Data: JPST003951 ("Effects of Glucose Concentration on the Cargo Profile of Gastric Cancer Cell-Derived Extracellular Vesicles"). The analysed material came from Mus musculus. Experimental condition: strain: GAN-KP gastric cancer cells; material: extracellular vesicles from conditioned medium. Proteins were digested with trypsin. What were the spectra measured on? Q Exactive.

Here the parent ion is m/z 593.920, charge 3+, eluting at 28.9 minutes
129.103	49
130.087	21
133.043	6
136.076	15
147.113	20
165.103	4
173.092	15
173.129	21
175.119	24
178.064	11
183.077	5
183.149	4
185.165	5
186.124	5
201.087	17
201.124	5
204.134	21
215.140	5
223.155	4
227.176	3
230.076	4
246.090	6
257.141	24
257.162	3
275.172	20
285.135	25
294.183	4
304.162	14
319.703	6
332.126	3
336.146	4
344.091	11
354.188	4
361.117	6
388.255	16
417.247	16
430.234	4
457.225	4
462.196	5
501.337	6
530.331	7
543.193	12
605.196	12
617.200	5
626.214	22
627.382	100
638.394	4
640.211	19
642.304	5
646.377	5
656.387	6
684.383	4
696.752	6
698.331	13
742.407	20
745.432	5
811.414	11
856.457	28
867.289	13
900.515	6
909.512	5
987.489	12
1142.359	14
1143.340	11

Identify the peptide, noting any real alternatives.
#1 HFC(cam)C(cam)FDC(cam)DHILAGK (confidence 99%)

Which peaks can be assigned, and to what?
ion	m/z
y1-H2O	129.103
b2	285.135
a2	257.141
y2	204.134
y1-NH3	130.087
y1	147.113
y3	275.172
b9^2+	640.211
y4	388.255
b8	1142.359
b6	867.289
b4	605.196
imm C(cam)	133.043
y6^2+	319.703
b10^2+	696.752
y5	501.337
y2-H2O	186.124
y6	638.394
y8^2+	457.225
y3-H2O	257.162

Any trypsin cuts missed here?
None present.